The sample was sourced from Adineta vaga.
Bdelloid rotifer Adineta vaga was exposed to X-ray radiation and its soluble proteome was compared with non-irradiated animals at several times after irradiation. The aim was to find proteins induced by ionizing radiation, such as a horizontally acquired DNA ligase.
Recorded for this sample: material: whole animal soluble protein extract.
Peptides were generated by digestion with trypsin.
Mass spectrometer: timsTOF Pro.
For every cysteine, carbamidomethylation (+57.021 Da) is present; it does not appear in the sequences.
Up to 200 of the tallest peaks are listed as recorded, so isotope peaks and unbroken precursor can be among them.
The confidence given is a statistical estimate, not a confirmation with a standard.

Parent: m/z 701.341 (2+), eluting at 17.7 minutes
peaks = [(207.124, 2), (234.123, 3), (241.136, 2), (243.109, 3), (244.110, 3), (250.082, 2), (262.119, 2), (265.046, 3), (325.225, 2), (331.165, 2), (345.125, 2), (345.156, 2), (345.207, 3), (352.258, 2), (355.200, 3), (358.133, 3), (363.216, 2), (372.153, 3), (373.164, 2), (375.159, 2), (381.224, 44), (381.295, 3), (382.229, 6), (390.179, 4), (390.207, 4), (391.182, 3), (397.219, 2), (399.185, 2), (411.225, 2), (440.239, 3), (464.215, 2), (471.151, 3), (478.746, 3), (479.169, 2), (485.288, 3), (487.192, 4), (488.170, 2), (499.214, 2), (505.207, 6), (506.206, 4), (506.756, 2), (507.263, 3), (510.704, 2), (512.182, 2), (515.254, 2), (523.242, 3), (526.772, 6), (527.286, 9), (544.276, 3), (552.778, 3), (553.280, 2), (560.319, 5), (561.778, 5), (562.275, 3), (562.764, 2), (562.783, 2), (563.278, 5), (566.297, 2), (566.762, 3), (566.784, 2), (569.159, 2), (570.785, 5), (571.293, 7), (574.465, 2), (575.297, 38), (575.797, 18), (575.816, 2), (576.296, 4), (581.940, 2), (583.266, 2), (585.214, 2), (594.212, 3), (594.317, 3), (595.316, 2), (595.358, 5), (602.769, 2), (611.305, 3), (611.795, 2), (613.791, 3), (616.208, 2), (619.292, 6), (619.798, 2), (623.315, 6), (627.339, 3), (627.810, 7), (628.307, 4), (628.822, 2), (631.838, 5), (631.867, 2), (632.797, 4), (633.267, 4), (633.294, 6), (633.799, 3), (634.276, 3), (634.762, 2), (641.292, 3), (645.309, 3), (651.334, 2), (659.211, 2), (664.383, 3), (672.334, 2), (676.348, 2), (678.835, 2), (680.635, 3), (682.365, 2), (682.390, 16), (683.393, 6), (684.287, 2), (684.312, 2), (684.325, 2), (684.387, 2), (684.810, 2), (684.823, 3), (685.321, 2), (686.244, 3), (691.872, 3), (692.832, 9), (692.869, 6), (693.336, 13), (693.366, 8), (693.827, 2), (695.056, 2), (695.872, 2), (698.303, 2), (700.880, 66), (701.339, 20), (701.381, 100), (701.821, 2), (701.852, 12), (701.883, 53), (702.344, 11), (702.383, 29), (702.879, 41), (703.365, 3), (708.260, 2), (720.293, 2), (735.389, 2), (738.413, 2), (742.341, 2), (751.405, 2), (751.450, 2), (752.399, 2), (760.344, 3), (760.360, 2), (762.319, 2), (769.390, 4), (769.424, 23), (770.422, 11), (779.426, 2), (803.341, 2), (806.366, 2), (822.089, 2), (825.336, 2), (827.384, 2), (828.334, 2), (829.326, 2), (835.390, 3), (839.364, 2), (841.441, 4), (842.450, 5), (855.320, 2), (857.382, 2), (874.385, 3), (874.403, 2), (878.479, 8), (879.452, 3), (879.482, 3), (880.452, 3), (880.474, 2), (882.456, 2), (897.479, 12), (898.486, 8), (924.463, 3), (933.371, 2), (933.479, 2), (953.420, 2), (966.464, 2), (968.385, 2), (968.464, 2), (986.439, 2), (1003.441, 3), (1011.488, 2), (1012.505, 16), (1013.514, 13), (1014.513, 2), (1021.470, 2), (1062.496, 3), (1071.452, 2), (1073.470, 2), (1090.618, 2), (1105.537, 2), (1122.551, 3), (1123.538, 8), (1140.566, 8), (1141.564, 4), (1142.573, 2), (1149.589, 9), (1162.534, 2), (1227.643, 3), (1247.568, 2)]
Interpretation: FNQDQSSTLPHK, 0.99
Molecular formula: C60H92N18O21 | Monoisotopic mass: 1400.6684 Da | Explained intensity: 29% | Bond coverage: 8 of 11 | Precursor neutral mass: 1400.667 Da
Ion assignments: 381.224 y(3), 769.424 y(7), 682.390 y(6), 1012.505 y(9), 693.336 p-NH3^2 isotope, 1013.514 y(9) isotope, 897.479 y(8), 770.422 y(7) isotope, 692.832 p-NH3^2, 1123.538 y(10)-NH3, 1140.566 y(10), 898.486 y(8) isotope, 627.810 y(11)^2, 382.229 y(3) isotope, 505.207 b(4), 619.292 b(11)-H2O^2, 683.393 y(6) isotope, 570.785 y(10)^2, 595.358 y(5), 561.778 y(10)-H2O^2, 506.206 b(4) isotope, 390.179 b(3), 633.267 b(5), 628.307 y(11)^2 isotope, 487.192 b(4)-H2O, 1141.564 y(10) isotope, 244.110 b(2)-H2O, 634.276 b(5) isotope, 1003.441 b(9)-H2O, 372.153 int(QDQ), 880.452 y(8)-NH3, 562.275 y(10)-H2O^2 isotope, 1122.551 y(10)-H2O, 664.383 y(6)-H2O, 234.123 a(2), 243.109 int(NQ), 440.239 y(8)-H2O^2, 506.756 y(9)^2, 1021.470 b(9), 751.405 y(7)-H2O, 1014.513 y(9) 2nd isotope, 752.399 y(7)-NH3, 262.119 b(2), 619.798 b(11)-H2O^2 isotope, 488.170 b(4)-NH3, 720.293 b(6), 363.216 y(3)-H2O, 1142.573 y(10) 2nd isotope